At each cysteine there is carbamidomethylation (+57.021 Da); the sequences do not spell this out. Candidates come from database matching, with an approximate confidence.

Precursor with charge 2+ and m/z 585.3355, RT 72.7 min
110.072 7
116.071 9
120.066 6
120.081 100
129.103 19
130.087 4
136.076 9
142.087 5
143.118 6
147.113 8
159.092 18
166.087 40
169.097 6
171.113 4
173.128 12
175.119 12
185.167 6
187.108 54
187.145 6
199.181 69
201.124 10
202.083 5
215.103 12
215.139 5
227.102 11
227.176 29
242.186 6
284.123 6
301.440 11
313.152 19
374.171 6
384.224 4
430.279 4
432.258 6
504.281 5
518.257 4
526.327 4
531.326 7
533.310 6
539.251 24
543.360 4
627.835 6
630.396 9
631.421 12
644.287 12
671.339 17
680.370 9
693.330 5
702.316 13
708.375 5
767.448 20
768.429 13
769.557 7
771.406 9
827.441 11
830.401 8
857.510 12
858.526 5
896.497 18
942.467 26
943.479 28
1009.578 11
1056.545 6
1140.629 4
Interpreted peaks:
166.087: y(1)
313.152: y(2)
539.251: y(4)
702.316: y(5)
830.401: y(6)
943.479: y(7)
227.176: b(2)
631.421: b(5)
857.510: b(7)
199.181: a(2)
227.102: int. PE
242.186: int. IK
374.171: int. PEF
120.081: imm(F)
136.076: imm(Y)
First choice: LLIKYPEFF
Reliability: 0.99
PTMs: none
Intensity explained: 45%
Bond coverage: 6 of 8

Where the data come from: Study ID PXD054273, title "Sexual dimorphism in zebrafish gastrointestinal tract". The sample is from Danio rerio. The digesting enzyme was trypsin. The mass spectrometer used was Q Exactive HF, with HCD as the fragmentation method.